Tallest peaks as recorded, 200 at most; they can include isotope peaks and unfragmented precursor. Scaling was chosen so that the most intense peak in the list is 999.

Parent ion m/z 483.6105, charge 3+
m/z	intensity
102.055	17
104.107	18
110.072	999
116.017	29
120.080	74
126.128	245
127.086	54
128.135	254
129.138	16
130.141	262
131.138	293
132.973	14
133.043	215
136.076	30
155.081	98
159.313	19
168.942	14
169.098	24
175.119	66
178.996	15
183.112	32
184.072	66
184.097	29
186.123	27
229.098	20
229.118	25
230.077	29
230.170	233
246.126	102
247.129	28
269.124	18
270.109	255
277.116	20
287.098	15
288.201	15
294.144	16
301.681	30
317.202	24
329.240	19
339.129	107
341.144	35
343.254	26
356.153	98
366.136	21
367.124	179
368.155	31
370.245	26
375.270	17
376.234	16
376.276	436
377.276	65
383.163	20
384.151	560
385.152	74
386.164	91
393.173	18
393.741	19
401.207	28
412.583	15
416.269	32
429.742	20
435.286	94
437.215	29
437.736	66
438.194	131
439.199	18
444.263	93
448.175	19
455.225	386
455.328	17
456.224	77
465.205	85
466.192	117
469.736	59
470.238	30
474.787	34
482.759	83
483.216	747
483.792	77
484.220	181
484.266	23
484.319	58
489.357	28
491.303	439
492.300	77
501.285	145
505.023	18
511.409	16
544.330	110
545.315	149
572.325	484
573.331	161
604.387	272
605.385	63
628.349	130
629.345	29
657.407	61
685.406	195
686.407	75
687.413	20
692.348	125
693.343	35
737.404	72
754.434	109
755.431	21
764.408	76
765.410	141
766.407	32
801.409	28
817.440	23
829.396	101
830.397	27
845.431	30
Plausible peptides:
1. (+229.16)-VDGALC(+57.02)LDK(+229.16) [confident]
Molecular formula: C57[13C]8H111N13[15N]2O19S; Theoretical neutral mass: 1447.8110 Da; Precursor error: -0.9 ppm; Explained intensity: 37%; Bonds covered: 8 of 8; Source protein: Hemopexin (Hpx, Q91X72); Position in protein: 401-409; Organism: Mus musculus; Observed mass: 1447.810 Da; Stretches of unproven order: none
Peak labels: 126.13 is tag reporter, 128.14 is tag reporter, 129.14 is tag reporter, 130.14 is tag reporter, 131.14 is tag reporter, 133.04 is imm(C(cam)), 230.17 is intact tag, 329.24 is b1, 376.28 is y1, 377.28 is y1 M+1, 416.27 is a2, 444.26 is b2, 491.30 is y2, 501.29 is b3, 544.33 is a4, 572.33 is b4, 573.33 is b4 M+1, 604.39 is y3, 605.39 is y3 M+1, 685.41 is b5, 686.41 is b5 M+1, 687.41 is b5 M+2, 764.41 is y4, 817.44 is a6, 845.43 is b6

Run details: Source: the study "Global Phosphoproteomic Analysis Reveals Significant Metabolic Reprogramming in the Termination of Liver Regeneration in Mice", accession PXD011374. Derived from Mus musculus. Sample conditions: material: liver; extract: phosphopeptides (IMAC enrichment). The proteins had been digested by trypsin. Fragmentation: HCD; instrument: Q Exactive Plus.